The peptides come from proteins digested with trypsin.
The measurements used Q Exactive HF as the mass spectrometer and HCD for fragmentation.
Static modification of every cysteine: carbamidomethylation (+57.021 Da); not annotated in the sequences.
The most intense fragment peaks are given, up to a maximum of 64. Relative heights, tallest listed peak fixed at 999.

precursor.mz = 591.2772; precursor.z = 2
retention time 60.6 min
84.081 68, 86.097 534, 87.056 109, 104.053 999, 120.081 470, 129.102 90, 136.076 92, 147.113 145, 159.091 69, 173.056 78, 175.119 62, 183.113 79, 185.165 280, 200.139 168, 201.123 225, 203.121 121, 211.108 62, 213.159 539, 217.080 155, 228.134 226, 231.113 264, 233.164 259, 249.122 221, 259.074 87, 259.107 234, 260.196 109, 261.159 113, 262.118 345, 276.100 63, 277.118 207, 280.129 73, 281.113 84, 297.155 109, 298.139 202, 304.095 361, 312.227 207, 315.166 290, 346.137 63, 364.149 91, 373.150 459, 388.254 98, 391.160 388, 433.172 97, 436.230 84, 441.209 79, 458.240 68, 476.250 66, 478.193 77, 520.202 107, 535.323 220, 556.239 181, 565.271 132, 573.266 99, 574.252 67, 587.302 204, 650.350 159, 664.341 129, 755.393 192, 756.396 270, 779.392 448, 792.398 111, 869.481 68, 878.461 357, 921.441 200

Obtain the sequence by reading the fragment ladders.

A precursor at m/z 591.2772 with charge 2+ means a neutral mass of 1180.540 Da.

From a start of water plus a proton (19.018), the y ions read from the C-terminal end:
y1 147.113: +128.095 = K
y2 260.196: +113.083 = L/I
y? 388.254: +128.058 = a gap that fits Q, or A + G (order open)
y? 535.323: +147.069 = F
y? 650.350: +115.027 = D
y? 779.392: +129.042 = E
y? 878.461: +99.069 = V
Going from the last y ion to the whole peptide (MH+): 303.09 = a gap of unknown composition

The b ladder begins at 1.007 (a proton) and is read from the N-terminus:
b2 173.056: +172.049 = a gap that fits D + G (order open)
b3 304.095: +131.039 = M

Putting the steps together: {172.049}MVEDF{128.058}LK. This is not a full sequence. Read L as L or I.

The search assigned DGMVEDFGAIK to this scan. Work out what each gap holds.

DG accounts for the 172.049 gap (calc. 172.048).
GA accounts for the 128.058 gap (calc. 128.059).
Peptide mass: 1180.543 Da (calculated).

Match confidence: very strong
Peak annotations: 147.113: y1, 260.196: y2, 388.254: y4, 535.323: y5, 650.350: y6, 779.392: y7, 878.461: y8, 173.056: b2, 304.095: b3, 129.102: y1-H2O, 276.100: a3, 391.160: internal-DFGA, 84.081: imm. K-NH3, 86.097: imm. L/I, 104.053: imm. M, 120.081: imm. F
Probably mixed in: LFEQVEFNR, charge 2, m/z 591.30; its peaks: 175.119: y1, 261.159: b2, 436.230: y3, 565.271: y4, 664.341: y5, 792.398: y6, 921.441: y7